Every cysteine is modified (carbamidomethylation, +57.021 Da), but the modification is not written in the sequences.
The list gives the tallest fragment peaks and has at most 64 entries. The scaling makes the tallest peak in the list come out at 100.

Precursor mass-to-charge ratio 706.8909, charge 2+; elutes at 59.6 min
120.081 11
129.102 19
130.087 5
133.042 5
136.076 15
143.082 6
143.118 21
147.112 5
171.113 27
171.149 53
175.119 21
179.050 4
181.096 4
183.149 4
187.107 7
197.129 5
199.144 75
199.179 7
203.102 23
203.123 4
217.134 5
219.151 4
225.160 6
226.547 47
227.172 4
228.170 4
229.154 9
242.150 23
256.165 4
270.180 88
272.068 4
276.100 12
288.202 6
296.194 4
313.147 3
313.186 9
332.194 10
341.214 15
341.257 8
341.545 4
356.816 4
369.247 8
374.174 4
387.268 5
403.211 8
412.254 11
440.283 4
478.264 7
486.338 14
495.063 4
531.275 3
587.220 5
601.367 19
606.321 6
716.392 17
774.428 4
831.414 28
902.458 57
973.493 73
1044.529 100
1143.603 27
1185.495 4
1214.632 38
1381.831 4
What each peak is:
- y1, 175.119
- y2, 288.202
- y3, 387.268
- y4, 486.338
- y5, 601.367
- y6, 716.392
- y7, 831.414
- y8, 902.458
- y9, 973.493
- y10, 1044.529
- y11, 1143.603
- y12, 1214.632
- b2, 199.144
- b3, 270.180
- b4, 369.247
- b5, 440.283
- a2, 171.149
- int AA, 143.082
- int VA-CO, 143.118
- int VA, 171.113
- int AVA, 242.150
- int AVAA, 313.186
Match: VVAVAAADDDVVLR (confidence 99%)
Elemental formula: C61H105N17O21 | Calculated mass: 1411.7671 Da | Precursor mass error: +0.1 ppm | Backbone bonds with an ion: 12 of 13 | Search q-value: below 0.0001 | Organism: Fervidobacterium pennivorans | Observed mass: 1411.767 Da | Order taken from the database: none

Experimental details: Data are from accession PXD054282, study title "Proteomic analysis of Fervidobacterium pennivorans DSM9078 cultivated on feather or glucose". Species sampled: Fervidobacterium pennivorans DSM 9078. Sample conditions: strain: DSM 9078; genome: CP003260. Digestion of the proteins employed trypsin. Spectra from Orbitrap Exploris 480.